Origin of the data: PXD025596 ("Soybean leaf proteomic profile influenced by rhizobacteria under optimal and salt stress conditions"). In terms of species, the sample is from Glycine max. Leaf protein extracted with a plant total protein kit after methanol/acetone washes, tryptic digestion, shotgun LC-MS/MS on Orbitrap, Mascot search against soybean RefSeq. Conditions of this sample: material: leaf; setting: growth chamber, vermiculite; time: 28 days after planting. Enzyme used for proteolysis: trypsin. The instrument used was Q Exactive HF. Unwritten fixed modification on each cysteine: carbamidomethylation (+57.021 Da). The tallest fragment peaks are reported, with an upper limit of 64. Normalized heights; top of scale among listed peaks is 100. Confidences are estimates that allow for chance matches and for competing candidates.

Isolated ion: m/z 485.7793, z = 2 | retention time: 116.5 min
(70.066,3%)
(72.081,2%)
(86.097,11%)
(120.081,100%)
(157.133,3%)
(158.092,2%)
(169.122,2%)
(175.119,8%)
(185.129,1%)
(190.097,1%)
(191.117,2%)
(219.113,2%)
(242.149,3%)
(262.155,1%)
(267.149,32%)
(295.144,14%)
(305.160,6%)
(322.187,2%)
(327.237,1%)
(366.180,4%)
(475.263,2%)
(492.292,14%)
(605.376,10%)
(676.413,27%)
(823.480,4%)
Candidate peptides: {"FFAIGLFR": 0.99}
Chemical formula: C50H71N11O9; Mass error: +0.4 ppm; Intensity explained: 96%; Bond coverage: 6 of 7; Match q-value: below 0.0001; Precursor neutral mass: 969.544 Da; Residues whose order the peaks leave open: G5-L6
Fragment matches: y1 (175.119), y2 (322.187), y4 (492.292), y5 (605.376), y6 (676.413), y7 (823.480), b2 (295.144), b3 (366.180), y1-NH3 (158.092), y2-NH3 (305.160), y4-NH3 (475.263), a2 (267.149), int AI-CO (157.133), int AI (185.129), int FA-CO (191.117), int FA (219.113), int AIG (242.149), immonium L/I (86.097), immonium F (120.081)